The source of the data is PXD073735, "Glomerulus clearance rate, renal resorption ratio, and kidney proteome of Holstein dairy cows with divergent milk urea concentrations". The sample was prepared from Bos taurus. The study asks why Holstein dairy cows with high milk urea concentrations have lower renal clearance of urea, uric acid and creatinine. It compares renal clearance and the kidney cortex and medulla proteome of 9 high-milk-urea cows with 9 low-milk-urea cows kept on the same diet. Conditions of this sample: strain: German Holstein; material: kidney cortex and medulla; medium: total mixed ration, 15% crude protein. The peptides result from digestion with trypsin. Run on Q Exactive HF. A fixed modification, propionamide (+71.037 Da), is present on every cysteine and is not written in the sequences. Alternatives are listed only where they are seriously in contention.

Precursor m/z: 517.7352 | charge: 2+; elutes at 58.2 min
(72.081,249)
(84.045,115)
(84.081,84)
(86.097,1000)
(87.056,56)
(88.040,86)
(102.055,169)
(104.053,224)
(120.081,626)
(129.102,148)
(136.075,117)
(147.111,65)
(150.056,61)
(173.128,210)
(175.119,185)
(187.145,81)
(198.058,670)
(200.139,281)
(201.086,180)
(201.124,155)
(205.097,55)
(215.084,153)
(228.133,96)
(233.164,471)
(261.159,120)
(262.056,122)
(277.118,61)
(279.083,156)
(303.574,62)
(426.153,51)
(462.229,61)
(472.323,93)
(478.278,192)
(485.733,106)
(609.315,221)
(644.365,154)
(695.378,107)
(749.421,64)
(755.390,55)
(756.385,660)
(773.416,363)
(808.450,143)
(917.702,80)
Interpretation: MM(ox)FMGFVR, likely, 80% or M(ox)MFMGFVR, unlikely, 20%
Precursor neutral mass: 1033.456 Da
Ions assigned for the leading candidate: 756.385 y6 | 120.081 immonium F | 72.081 immonium V | 104.053 immonium M | 609.315 y5 | 478.278 y4 | 175.119 y1 | 279.083 b2 | 215.084 b2-CH4SO | 485.733 precursor-CH4SO^2 | 426.153 b3